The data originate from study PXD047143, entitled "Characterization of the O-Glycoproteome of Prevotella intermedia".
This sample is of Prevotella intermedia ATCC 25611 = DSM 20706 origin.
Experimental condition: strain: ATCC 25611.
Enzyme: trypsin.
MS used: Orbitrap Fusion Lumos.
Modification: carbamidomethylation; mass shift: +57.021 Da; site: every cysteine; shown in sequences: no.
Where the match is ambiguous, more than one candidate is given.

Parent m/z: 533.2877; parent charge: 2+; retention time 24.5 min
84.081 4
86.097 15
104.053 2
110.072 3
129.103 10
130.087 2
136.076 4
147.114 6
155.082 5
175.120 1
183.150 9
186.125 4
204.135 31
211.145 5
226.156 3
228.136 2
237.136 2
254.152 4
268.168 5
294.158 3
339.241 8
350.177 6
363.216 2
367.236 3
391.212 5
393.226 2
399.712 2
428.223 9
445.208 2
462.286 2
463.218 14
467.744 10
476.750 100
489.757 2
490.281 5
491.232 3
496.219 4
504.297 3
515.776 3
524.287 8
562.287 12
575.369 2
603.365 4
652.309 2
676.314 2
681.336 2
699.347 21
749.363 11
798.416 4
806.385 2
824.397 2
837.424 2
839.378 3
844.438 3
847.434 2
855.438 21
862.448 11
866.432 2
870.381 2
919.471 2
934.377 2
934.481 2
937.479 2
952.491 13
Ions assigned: y1 147.114 | y2 204.135 | y5 463.218 | y6 562.287 | y7 699.347 | y7^2 350.177 | y8 798.416 | y8^2 399.712 | y9 855.438 | y9^2 428.223 | y10 952.491 | y10^2 476.750 | b2 211.145 | b3 268.168 | b4 367.236 | b5 504.297 | b6 603.365 | b9 862.448 | b10 919.471 | y1-H2O 129.103 | y1-NH3 130.087 | y2-H2O 186.125 | y5-H2O 445.208 | y7-H2O 681.336 | y9-H2O 837.424 | y10-H2O 934.481 | y10-H2O^2 467.744 | b9-H2O 844.438 | a2 183.150 | a4 339.241 | a6 575.369 | prec-H2O^2 524.287 | PG internal 155.082 | VH internal 237.136 | PGV internal 254.152 | GVH internal 294.158 | PGVH internal 391.212 | GVHV internal 393.226 | PGVHV internal 490.281 | K-NH3 immonium 84.081 | L/I immonium 86.097 | H immonium 110.072
Rank 1: LPGVHVGSDGK
Assignment confidence: 99%
PTMs: none; Molecular formula: C46H76N14O15; Precursor mass error: -0.6 ppm; Bond coverage: 8 of 10; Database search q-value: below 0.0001